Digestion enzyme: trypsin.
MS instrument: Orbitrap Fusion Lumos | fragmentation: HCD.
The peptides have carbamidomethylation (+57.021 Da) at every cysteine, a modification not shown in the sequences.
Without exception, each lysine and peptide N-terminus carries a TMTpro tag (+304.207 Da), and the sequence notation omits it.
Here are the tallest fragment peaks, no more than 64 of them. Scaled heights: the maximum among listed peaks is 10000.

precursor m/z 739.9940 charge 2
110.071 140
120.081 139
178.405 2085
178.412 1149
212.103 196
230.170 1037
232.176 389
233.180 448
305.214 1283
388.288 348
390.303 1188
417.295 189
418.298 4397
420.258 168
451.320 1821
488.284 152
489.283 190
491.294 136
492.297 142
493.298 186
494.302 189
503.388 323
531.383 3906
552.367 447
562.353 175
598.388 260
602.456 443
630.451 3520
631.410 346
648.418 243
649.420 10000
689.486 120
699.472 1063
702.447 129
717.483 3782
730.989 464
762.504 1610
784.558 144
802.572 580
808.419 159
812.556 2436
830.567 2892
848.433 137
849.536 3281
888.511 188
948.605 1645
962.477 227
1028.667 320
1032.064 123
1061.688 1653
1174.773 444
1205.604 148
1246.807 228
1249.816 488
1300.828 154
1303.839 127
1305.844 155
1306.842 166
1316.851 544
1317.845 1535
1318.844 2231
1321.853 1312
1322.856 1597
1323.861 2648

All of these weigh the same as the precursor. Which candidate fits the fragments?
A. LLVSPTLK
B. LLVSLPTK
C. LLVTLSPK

B. Matched b and y fragment ions: 10 for A, 13 for B and 8 for C.

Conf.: almost certain, 99%
Identified fragments:
mz,ion
305.214,tag ion
390.303,a1
418.298,b1
451.320,y1
503.388,a2
531.383,b2
552.367,y2
602.456,a3
630.451,b3
631.410,y3-H2O
649.420,y3
689.486,a4
699.472,b4-H2O
717.483,b4
730.989,p-H2O 2+
762.504,y4
802.572,a5
812.556,b5-H2O
830.567,b5
849.536,y5
948.605,y6
1028.667,b7
1061.688,y7